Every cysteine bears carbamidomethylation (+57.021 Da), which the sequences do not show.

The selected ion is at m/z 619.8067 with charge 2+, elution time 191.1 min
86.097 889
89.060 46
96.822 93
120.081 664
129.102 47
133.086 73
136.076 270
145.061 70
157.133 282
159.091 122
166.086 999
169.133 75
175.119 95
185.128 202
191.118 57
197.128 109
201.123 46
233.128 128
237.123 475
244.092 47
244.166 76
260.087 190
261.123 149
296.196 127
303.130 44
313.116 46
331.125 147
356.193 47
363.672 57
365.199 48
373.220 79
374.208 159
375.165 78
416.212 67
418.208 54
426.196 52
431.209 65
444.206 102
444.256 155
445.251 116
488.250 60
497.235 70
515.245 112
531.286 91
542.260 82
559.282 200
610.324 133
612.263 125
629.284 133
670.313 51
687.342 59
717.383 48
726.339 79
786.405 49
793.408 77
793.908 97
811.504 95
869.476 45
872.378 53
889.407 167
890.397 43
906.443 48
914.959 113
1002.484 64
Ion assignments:
166.086	y1 +F
237.123	y2 +A
610.324	y5 +PYL
145.061	b2 +SG
260.087	b3 +D
331.125	b4 +A
444.206	b5 +L
515.245	b6 +A
629.284	b7 +N
726.339	b8 +P
889.407	b9 +Y
1002.484	b10 +L
313.116	b4-H2O
426.196	b5-H2O
497.235	b6-H2O
612.263	b7-NH3
872.378	b9-NH3
303.130	a4
416.212	a5
157.133	internal-AL-CO
185.128	internal-AL
233.128	internal-PY-CO
244.092	internal-GDA
261.123	internal-PY
374.208	internal-PYL
375.165	internal-NPY
488.250	internal-NPYL
86.097	Imm-L/I
120.081	Imm-F
136.076	Imm-Y
Candidate: SGDALANPYLAF
Reliability: very strong
Alternatives: none
Mods: none
Theoretical neutral mass: 1237.5979 Da
Intensity explained: 69%
Cleavages seen: 10 of 11
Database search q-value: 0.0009
Neutral mass: 1237.599 Da
Specificity: one end was not made by the enzyme
Residues whose order the peaks leave open: S1-G2

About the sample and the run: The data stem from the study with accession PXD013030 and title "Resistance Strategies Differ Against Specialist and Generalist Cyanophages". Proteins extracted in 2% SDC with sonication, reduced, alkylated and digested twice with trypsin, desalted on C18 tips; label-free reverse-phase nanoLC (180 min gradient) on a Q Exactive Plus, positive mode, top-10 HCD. Digestion: trypsin. Peptide fragmentation: HCD.